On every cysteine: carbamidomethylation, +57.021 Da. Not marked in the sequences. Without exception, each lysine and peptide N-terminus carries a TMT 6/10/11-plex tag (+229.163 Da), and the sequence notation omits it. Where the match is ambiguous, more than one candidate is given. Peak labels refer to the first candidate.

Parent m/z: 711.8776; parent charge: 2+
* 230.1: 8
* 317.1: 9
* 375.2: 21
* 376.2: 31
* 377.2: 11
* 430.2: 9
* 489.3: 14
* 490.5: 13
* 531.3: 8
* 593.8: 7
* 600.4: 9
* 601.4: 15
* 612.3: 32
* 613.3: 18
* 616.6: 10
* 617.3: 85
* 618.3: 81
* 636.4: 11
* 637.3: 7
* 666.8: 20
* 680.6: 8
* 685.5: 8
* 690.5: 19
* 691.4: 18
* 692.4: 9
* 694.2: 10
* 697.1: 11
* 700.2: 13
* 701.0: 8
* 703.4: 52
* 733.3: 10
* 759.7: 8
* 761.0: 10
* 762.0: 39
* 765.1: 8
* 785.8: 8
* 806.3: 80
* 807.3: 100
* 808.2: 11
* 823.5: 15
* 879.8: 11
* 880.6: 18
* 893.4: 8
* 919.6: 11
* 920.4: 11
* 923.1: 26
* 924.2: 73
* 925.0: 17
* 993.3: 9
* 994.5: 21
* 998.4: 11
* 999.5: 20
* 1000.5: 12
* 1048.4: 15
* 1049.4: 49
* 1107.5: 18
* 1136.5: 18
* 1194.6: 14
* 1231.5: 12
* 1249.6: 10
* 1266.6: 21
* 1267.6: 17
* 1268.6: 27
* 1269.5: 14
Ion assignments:
317.1: b1
375.2: y3
430.2: b2
531.3: b3
600.4: y5-NH3
617.3: y5
806.3: b5
919.6: b6
993.3: y8
1048.4: b7
Match: SLTCDLESLR (very high, 99%)
Formula: C56[13C]4H104N15[15N]O21S | Monoisotopic mass: 1421.7387 Da | Error: +1.4 ppm | Intensity explained: 19% | Organism: Homo sapiens | Peptide ends: one end was not made by the enzyme | Stretches of unproven order: C4-D5, S8-R10

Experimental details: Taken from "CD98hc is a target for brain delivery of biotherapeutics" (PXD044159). The analysed material came from Homo sapiens. The peptides come from proteins digested with trypsin. Instrument and fragmentation method: Orbitrap Fusion, CID. The fragment scans are low resolution (about ±0.5 m/z).